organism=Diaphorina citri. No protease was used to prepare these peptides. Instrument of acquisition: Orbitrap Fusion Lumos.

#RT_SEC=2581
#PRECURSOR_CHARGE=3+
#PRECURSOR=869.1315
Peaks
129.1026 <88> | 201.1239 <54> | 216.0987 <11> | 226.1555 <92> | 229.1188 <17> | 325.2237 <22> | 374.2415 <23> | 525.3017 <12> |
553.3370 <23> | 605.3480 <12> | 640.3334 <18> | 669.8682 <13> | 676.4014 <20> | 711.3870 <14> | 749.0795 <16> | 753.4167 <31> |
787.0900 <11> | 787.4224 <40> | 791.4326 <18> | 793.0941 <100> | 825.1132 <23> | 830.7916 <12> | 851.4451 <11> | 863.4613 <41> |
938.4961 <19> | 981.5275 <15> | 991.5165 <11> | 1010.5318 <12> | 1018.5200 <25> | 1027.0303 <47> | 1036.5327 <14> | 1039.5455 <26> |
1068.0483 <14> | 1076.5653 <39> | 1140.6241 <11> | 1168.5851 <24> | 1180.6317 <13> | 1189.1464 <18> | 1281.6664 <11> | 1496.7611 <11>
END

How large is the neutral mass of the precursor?
2604.373 Da [(m/z − 1.00728) × 3].

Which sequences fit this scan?
DLPKVAEDLKSQLETFDSSKKLN
Estimated confidence: 99%

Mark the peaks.
374.2415 y3 +KLN; 676.4014 y6 +SSK; 791.4326 y7 +D; 938.4961 y8 +F; 1039.5455 y9 +T; 1168.5851 y10 +E; 1281.6664 y11 +L; 1496.7611 y13 +SQ; 991.5165 y17^2+; 1027.0303 y18^2+ +A; 1076.5653 y19^2+ +V; 1140.6241 y20^2+ +K; 1189.1464 y21^2+ +P; 793.0941 y21^3+; 830.7916 y22^3+ +L; 229.1188 b2 +DL; 553.3370 b5 +PKV; 753.4167 b7 +AE; 981.5275 b9 +DL; 1180.6317 b21^2+; 1018.5200 y18-NH3^2+; 1068.0483 y19-NH3^2+; 201.1239 a2; 863.4613 parent-NH3^3+; 216.0987 internal-SQ; 226.1555 internal-PK; 325.2237 internal-PKV; 525.3017 internal-PKVAE; 640.3334 internal-PKVAED